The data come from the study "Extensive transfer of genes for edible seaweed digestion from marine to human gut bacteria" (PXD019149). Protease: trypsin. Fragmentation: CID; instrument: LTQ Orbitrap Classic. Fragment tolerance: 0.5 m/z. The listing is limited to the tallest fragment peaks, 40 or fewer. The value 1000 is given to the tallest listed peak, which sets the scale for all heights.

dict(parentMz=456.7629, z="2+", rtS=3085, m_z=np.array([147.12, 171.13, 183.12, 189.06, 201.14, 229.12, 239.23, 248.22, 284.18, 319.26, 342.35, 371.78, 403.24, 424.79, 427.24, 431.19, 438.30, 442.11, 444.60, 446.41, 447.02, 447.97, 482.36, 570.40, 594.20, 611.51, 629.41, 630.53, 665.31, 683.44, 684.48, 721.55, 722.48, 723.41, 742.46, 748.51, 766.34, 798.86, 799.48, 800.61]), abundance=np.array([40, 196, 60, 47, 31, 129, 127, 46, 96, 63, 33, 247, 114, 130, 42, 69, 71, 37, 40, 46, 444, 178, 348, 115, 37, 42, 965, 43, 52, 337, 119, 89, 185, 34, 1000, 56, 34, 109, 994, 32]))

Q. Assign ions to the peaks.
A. y1 at 147.12 | y2 at 248.22 | y3 at 319.26 | y4 at 482.36 | y5 at 629.41 | y6 at 742.46 | y6 2+ at 371.78 | y7 at 799.48 | b2 at 171.13 | b3 at 284.18 | b4 at 431.19 | b6 at 665.31 | b7 at 766.34 | b7-H2O at 748.51 | y5 iso1 at 630.53 | y7 iso1 at 800.61

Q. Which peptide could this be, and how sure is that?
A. IGLFYATK
Estimated probability: 0.99

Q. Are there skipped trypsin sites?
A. The peptide contains none.

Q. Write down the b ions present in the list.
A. b2, b3, b4, b6 and b7.

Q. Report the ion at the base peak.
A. m/z 742.46 is identified as y6, representing the last 6 residues (LFYATK), charge 1+.

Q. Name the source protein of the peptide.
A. Flavodoxin (GAN75_19860, A0A7J5JNK8), residues 4 to 11 (other genes whose proteins hold it: 5).